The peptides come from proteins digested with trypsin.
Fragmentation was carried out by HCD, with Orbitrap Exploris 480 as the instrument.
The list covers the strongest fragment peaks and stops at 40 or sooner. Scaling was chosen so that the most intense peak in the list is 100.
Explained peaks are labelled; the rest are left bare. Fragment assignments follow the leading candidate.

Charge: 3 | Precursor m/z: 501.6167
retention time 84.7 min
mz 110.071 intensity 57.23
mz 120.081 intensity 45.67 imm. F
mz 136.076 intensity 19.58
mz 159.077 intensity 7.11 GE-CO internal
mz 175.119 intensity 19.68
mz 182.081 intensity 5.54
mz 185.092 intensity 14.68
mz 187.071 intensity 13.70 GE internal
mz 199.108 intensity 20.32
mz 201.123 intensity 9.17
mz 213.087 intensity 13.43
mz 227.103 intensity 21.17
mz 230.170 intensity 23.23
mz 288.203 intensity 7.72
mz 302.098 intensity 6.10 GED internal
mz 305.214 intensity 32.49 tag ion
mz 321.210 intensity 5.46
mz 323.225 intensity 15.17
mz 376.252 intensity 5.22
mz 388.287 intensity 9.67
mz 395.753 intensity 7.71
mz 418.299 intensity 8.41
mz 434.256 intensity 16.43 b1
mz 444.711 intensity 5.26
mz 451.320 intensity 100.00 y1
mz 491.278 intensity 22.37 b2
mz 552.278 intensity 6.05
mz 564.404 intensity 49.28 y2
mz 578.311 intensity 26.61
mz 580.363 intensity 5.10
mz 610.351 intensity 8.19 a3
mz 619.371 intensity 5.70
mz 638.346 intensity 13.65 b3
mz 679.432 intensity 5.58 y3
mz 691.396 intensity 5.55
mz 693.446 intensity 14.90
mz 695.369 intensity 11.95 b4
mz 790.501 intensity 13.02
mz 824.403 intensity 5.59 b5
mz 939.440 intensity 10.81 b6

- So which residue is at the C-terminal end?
  The residue is lysine (K).

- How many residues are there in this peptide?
  The peptide is 8 residues long.

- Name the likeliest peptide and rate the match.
  [TMTpro]-EGFGEDLK[TMTpro], firm, 99%

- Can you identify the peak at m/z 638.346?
  The ion b3 accounts for m/z 638.346: the first 3 residues (EGF), charge 1+.

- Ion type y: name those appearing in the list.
  y1, y2 and y3.

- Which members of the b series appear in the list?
  b1, b2, b3, b4, b5 and b6.

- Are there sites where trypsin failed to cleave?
  None.